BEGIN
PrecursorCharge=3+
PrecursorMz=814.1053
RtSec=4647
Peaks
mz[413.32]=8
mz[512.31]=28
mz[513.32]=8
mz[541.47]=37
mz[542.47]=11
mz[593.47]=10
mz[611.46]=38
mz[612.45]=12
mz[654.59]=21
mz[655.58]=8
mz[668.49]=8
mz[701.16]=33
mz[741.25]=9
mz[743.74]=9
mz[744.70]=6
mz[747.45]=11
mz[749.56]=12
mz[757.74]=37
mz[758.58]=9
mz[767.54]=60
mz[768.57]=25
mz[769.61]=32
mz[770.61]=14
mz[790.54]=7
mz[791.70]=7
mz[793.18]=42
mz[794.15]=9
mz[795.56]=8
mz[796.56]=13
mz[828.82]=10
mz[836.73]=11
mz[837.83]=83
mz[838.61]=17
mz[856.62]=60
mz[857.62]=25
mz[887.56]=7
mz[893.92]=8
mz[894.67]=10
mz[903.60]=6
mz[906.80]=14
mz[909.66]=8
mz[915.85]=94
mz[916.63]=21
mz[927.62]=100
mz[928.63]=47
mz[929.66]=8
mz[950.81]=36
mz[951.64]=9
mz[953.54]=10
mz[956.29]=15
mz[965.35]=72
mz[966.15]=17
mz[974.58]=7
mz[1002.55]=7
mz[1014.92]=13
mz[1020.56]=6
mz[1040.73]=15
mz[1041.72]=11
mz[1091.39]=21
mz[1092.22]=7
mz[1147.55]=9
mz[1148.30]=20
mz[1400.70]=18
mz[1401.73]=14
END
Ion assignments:
- y5, 541.47
- y6 +I, 654.59
- y7 +D, 769.61
- y8 +S, 856.62
- y9 +A, 927.62
- y10 +I, 1040.73
- y16++, 837.83
- y18++ +GV, 915.85
- y19++ +V, 965.35
- y20++ +V, 1014.92
- b4, 413.32
- b5 +V, 512.31
- b6 +V, 611.46
- b7 +G, 668.49
- b8 +V, 767.54
- b10 +GE, 953.54
- b14, 1400.70
- b14++, 701.16
- b15++ +I, 757.74
- b16++ +A, 793.18
- b17++ +S, 836.73
- b18++ +D, 893.92
- b19++ +I, 950.81
- b22++ +PAL, 1091.39
- b23++ +L, 1147.55
- y9-H2O, 909.66
- y19-H2O++, 956.29
- b6-H2O, 593.47
- b8-H2O, 749.56
- a9, 796.56
- b5 13C, 513.32
- y5 13C, 542.47
- b6 13C, 612.45
- y6 13C, 655.58
- b8 13C, 768.57
- y7 13C, 770.61
- y8 13C, 857.62
- y9 13C, 928.63
- y10 13C, 1041.72
- b14 13C, 1401.73
Proposed peptides: {"DSPLVVGVGEGENFIASDIPALLK": "99%"}
Molecular formula: C110H178N26O36 | Theoretical neutral mass: 2439.2897 Da | Precursor mass error: +1.8 ppm | Bonds covered: 14 of 23 | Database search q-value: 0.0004 | From protein: Glutamine--fructose-6-phosphate aminotransferase [isomerizing] (glmS, Q18CK9) | Residues the ladder does not order: D1-L4, G9-E10, G11-F14, P20-L22

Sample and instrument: Sample from Clostridioides difficile 630. Recorded for this sample: strain: 630Δerm; material: cells; extract: cytosolic protein fraction; medium: brain heart infusion (BHI) complex medium; time: early stationary phase; internal standard: 15N-labelled cells grown on 15N-CDCM. Proteolytic enzyme: trypsin. The peptide ions were fragmented by CID; the mass spectrometer was LTQ Orbitrap Velos. Fragment masses are of low resolution, good to about 0.5 m/z.